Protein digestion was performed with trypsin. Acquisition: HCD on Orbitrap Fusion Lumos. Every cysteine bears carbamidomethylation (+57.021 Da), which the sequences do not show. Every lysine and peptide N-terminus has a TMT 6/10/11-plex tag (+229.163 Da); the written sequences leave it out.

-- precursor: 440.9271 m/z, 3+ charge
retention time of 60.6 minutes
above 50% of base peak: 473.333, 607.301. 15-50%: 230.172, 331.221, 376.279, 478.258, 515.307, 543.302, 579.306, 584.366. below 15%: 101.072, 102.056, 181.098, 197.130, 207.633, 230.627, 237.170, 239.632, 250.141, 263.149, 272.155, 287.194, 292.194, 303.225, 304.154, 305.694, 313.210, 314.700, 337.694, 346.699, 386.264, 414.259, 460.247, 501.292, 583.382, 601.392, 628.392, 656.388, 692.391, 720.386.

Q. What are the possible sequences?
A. TM(+15.99)EIQPK [99%]

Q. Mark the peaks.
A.
immonium Q: 101.072
immonium E: 102.056
cleaved tag: 230.172
y2(2+): 237.170
a1: 303.225
b1: 331.221
y1: 376.279
b2-CH4SO: 414.259
b2-H2O: 460.247
y2: 473.333
b2: 478.258
b3-CH4SO: 543.302
a3: 579.306
y3-H2O: 583.382
y3-NH3: 584.366
y3: 601.392
b3: 607.301
b4-CH4SO: 656.388
a4: 692.391
b4: 720.386

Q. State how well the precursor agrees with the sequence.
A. Error +5.3 ppm vs. calculated m/z 440.9248.

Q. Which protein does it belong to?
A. 60 kDa inner membrane insertion protein (Dhaf_4959, B8G0L5), residues 56 to 62.

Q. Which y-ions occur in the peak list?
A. y1, y2 and y3.

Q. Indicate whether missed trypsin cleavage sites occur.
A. No missed sites.